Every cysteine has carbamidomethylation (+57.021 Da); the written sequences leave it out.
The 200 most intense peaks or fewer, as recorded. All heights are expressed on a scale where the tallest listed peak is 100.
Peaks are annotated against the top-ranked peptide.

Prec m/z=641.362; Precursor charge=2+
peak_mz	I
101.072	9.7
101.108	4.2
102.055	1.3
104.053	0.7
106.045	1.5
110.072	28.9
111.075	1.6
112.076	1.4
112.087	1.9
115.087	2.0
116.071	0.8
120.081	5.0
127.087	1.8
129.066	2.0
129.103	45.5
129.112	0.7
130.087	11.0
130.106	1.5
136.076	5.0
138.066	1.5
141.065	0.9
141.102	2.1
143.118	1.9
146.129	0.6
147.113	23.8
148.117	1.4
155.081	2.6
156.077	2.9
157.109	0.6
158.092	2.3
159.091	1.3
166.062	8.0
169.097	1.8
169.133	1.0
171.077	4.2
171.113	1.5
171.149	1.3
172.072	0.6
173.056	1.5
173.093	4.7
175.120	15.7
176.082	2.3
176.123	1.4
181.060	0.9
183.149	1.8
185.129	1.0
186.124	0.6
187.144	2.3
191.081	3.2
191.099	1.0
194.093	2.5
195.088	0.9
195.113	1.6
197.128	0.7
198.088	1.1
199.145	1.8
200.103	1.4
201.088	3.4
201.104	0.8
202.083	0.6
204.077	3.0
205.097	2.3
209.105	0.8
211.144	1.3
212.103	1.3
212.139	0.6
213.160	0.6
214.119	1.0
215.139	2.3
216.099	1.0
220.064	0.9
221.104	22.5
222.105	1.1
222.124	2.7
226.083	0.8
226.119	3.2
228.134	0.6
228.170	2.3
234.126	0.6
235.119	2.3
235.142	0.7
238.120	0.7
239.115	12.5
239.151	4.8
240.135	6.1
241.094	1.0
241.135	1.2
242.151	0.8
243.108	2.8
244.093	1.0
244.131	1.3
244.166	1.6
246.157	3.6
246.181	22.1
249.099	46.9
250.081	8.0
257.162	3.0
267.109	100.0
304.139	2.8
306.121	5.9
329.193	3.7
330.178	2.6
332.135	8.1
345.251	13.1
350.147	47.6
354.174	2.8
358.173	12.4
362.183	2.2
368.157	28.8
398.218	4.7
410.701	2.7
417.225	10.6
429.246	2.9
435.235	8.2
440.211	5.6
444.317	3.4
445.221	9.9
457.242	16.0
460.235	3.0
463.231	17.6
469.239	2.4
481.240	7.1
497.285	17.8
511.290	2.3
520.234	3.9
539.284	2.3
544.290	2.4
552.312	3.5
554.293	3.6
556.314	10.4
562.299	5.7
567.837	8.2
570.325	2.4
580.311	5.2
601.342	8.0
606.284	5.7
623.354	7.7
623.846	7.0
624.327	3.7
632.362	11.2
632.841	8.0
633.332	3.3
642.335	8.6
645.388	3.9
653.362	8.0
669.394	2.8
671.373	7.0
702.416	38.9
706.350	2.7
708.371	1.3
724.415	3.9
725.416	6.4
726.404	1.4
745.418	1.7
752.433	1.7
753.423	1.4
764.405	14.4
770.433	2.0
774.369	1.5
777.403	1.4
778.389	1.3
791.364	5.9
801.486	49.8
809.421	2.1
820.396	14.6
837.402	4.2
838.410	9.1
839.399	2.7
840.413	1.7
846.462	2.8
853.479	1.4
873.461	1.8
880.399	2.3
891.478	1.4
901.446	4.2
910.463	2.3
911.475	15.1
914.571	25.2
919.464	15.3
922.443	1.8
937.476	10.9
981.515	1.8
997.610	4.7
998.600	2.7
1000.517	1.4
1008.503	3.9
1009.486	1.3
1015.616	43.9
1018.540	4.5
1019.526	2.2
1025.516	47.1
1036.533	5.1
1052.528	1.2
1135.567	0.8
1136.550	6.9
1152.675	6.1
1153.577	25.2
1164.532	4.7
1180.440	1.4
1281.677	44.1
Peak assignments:
mz,ion
101.11,imm K
102.06,a1+
110.07,imm H
111.08,imm H 13C
129.10,y1-H2O+
130.09,y1-NH3+
130.11,y1-H2O+ 13C
147.11,y1+
148.12,y1+ 13C
171.15,int VV-CO
186.12,int NV-CO
187.14,int TI-CO
197.13,int TI-H2O
199.15,int VV
202.08,int SN
213.16,int IV
214.12,int NV
215.14,int TI
226.12,int VGS-H2O
228.17,y2-H2O+
239.12,a2+
244.13,int VGS
246.18,y2+
249.10,b2-H2O+
267.11,b2+
345.25,y3+
350.15,b3-H2O+
358.17,int VGSN
368.16,b3+
410.70,b8-H2O++
444.32,y4+
460.24,b9-H2O++
463.23,b4-H2O+
469.24,b9++
481.24,b4+
552.31,a5+
562.30,b5-H2O+
567.84,y11-H2O++
580.31,b5+
632.36,p-H2O++
645.39,y6+
702.42,y7+
706.35,b7-H2O+
801.49,y8+
820.40,b8-H2O+
838.41,b8+
914.57,y9+
919.46,b9-H2O+
937.48,b9+
997.61,y10-H2O+
998.60,y10-NH3+
1015.62,y10+
1018.54,b10-H2O+
1019.53,b10-NH3+
1152.68,y11+
First choice: EHTIVGSNVVVK, probability 0.99
Modified residues: none; Calculated mass: 1280.7089 Da; Explained intensity: 54%; Cleavages seen: 10 of 11; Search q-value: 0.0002; Measured neutral mass: 1280.709 Da; Order not fixed by the main ion series: S7-N8

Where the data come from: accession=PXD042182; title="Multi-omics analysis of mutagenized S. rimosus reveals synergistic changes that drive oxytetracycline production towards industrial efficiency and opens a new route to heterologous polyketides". The sample was sourced from Streptomyces rimosus subsp. rimosus. Sample conditions: material: cells. The proteins had been digested by trypsin. Mass spectrometer: Q Exactive HF. These are deconvoluted peaks, so an ion of higher charge, the precursor included, can appear at its 1+ m/z.